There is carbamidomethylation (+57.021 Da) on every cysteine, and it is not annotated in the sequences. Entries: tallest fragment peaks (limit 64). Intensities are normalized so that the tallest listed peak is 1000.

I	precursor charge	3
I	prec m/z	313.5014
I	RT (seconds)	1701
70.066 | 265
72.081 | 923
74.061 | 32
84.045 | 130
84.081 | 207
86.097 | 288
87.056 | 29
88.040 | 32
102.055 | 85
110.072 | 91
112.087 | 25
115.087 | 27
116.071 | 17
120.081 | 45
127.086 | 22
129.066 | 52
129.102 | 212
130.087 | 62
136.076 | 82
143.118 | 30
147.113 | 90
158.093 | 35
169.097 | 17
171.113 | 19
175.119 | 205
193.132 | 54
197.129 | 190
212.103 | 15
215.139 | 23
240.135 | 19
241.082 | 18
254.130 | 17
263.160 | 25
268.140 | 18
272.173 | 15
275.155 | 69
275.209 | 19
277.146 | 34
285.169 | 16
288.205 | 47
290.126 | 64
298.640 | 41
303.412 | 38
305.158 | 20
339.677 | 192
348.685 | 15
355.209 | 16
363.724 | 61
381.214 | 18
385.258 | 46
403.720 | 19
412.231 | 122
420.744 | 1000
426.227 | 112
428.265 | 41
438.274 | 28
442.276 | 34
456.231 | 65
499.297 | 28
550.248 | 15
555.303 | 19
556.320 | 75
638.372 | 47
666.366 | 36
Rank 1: EIEEYKK
Confidence in the match: leaning
Close rivals: ELEEYKK [doubtful]
The sequence fits with Ile and with Leu.
Peak assignments, assuming the first: L/I immonium at 86.097; y1-H2O at 129.102; K-NH3 immonium at 84.081; y5-H2O++ at 339.677; E-H2O immonium at 84.045; y1 at 147.113; a1 at 102.055; Y immonium at 136.076; y4-H2O++ at 275.155; y1-NH3 at 130.087; y1++ at 74.061; y3 at 438.274; a2 at 215.139; y2 at 275.209; y5++ at 348.685

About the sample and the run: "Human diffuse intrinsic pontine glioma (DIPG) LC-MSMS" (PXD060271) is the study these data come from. The material is from Homo sapiens. Protein cleavage by trypsin. The spectra come from Q Exactive HF, and fragmentation was by HCD.